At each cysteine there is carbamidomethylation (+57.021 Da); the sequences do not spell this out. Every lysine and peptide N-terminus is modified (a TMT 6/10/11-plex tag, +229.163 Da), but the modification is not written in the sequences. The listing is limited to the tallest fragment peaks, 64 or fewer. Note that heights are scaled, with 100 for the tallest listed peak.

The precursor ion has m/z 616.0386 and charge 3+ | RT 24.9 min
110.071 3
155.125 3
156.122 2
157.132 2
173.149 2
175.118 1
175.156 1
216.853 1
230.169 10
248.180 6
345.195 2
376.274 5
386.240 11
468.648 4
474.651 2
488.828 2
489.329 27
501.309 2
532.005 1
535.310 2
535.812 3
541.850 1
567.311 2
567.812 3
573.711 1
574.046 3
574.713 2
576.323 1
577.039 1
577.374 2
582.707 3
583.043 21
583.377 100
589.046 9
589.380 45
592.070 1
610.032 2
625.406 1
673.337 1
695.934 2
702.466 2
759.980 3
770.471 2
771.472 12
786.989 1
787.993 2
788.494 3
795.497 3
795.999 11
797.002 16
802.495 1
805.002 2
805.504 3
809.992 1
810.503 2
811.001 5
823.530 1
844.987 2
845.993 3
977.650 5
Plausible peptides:
#1 DKS[Phospho]PFKK 99%
Formula: C71[13C]16H145N14[15N]4O22P
Theoretical neutral mass: 1845.0937 Da
Mass error: +0.2 ppm
Explained intensity: 47%
Cleavages seen: 3 of 6
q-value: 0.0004
From protein: RNA-binding motif protein 39b (rbm39b, Q58ER0)
Taxon: Danio rerio
Neutral mass: 1845.094 Da
Matched peaks:
precursor-98^3 583.377
y4^2 489.329
b3-98 771.472
b3-98^2 386.240
whole tag 230.169
y4 977.650
y1 376.274
b1 345.195
y6^3 501.309
precursor-18^3 610.032

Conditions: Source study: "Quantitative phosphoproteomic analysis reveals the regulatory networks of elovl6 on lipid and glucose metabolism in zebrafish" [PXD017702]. Species of origin: Danio rerio. Digestion enzyme: trypsin. Acquisition details: instrument Q Exactive Plus, fragmentation HCD.